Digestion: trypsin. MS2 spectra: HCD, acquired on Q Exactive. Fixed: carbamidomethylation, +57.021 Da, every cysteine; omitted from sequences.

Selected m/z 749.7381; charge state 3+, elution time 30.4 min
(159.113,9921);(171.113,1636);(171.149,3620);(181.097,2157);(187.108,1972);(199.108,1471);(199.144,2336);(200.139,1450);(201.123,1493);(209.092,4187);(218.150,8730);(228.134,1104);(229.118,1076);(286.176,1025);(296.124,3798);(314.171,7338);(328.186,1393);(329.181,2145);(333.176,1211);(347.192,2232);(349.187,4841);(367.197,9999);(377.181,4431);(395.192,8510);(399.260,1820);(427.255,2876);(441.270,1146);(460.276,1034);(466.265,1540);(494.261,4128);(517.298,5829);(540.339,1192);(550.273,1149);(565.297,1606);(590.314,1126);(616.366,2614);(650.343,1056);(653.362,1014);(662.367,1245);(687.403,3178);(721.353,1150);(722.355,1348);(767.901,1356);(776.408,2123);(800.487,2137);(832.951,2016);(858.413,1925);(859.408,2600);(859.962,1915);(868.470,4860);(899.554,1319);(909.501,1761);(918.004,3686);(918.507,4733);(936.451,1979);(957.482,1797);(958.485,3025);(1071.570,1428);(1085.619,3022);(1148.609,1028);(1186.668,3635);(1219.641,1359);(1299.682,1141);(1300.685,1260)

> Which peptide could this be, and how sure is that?
EPSVVAINNHTGEVLAVGIEAK [99%]

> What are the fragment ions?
{"int SV-CO": 159.113, "y2": 218.150, "b4-H2O": 395.192, "y5": 517.298, "y17++": 868.470, "y18++ iso1": 918.507, "b2-H2O": 209.092, "b5-H2O": 494.261, "b3-H2O": 296.124, "y18++": 918.004, "y12": 1186.668, "y7": 687.403, "y11": 1085.619, "y6": 616.366, "y3": 347.192, "y3-H2O": 329.181, "y8": 800.487, "y15++": 776.408, "y16++": 832.951, "int SV": 187.108, "y17-NH3++": 859.962, "int VA": 171.113, "b6-H2O": 565.297, "y2-NH3": 201.123, "a2": 199.108, "y2-H2O": 200.139, "y15-NH3++": 767.901, "y9": 899.554, "y13++": 662.367, "int IN": 228.134, "int EV": 229.118, "y4": 460.276, "int SVV": 286.176, "y13-H2O++": 653.362}
Likely co-fragmented peptide: VVDLIVHMASVDAK, charge 2, m/z 748.91; its peaks: b2 199.144, b3 314.171, y3 333.176, b4 427.255, b5 540.339, y6 590.314, y7 721.353, y8 858.413, y9 957.482